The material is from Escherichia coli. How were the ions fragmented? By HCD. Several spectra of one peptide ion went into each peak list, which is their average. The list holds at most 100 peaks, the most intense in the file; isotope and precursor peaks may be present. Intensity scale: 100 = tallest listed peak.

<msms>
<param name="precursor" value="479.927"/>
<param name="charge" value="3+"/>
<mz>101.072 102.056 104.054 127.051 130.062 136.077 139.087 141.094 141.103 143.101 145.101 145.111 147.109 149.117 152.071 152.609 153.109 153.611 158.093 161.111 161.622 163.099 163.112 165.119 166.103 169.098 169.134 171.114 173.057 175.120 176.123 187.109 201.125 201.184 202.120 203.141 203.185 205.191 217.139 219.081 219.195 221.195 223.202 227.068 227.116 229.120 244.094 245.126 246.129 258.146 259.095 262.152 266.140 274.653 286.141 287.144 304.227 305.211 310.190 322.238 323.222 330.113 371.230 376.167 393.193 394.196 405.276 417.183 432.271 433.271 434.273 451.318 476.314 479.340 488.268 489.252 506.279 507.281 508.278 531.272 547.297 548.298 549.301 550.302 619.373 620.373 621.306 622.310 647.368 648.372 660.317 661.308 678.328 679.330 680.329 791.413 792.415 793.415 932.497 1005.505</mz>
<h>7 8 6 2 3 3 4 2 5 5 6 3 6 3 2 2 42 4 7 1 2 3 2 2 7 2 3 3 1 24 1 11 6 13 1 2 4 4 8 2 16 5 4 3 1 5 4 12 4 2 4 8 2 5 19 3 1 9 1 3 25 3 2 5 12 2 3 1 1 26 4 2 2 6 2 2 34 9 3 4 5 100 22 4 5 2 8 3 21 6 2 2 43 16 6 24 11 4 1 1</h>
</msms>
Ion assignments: 101.072 [imm Q], 104.054 [imm M], 158.093 [y_1-NH3+], 171.114 [internal LG], 173.057 [internal GD], 175.120 [y_1+], 176.123 [y_1+ isotope], 201.125 [internal DL-CO], 219.081 [internal MS], 229.120 [internal DL], 245.126 [y_2-NH3+], 246.129 [y_2-NH3+ isotope], 262.152 [y_2+], 286.141 [internal LGD], 287.144 [internal LGD isotope], 305.211 [whole tag], 376.167 [y_3-NH3+], 393.193 [y_3+], 394.196 [y_3+ isotope], 405.276 [a_1+], 417.183 [internal GDLM], 433.271 [b_1+], 434.273 [b_1+ isotope], 488.268 [y_4-H2O+], 489.252 [y_4-NH3+], 506.279 [y_4+], 507.281 [y_4+ isotope], 508.278 [y_4+ 2nd isotope], 531.272 [b_2-NH3+], 548.298 [b_2+], 549.301 [b_2+ isotope], 550.302 [b_2+ 2nd isotope], 619.373 [a_3+], 620.373 [a_3+ isotope], 621.306 [y_5+], 622.310 [y_5+ isotope], 647.368 [b_3+], 648.372 [b_3+ isotope], 660.317 [y_6-H2O+], 661.308 [y_6-NH3+], 678.328 [y_6+], 679.330 [y_6+ isotope], 680.329 [y_6+ 2nd isotope], 791.413 [y_7+], 792.415 [y_7+ isotope], 793.415 [y_7+ 2nd isotope], 932.497 [b_6+], 1005.505 [y_9+]
Putative peptide: (itraq8)-QDVLGDLMSR, confident, 99%
Mods: an iTRAQ 8-plex tag on the N-terminus
Molecular formula: C53[13C]7H104N17[15N]O20S
Bond coverage: 9 of 9
Protein: Trigger factor (tig, P0A850)